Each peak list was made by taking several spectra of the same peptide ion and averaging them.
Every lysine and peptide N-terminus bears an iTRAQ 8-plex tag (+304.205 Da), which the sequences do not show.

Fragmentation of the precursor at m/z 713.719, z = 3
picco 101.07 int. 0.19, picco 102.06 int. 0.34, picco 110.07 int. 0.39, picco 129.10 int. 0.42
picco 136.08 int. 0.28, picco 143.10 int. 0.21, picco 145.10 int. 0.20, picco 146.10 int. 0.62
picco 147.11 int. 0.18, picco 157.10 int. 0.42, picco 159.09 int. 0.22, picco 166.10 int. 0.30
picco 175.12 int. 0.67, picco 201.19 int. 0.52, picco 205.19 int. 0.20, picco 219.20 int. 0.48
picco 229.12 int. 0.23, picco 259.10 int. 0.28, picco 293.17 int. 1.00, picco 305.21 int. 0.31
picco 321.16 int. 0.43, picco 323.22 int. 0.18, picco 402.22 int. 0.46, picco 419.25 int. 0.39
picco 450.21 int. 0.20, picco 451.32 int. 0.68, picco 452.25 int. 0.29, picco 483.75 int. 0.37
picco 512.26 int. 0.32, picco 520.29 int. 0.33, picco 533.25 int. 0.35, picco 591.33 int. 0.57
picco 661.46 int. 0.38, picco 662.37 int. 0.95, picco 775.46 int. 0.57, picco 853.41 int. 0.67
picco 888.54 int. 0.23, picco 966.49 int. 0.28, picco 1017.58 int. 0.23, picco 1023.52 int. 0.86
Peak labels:
102.06,imm(E)
129.10,int(GV-CO)
157.10,int(GV)
175.12,y1
229.12,int(VE)
305.21,whole tag
402.22,y3-NH3
419.25,y3
452.25,b1
520.29,y4
591.33,y5
662.37,y6
775.46,y7
853.41,b5
888.54,y8
966.49,b6
1017.58,y9
1023.52,b7
Assignment: M[+15.9949]ATDNIGVELLAATPFR (secure)
Share of listed intensity explained: 51%; Backbone bonds with an ion: 12 of 16; Taxon: Escherichia coli

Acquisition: This sample is of Escherichia coli origin. Precursor fragmentation: HCD.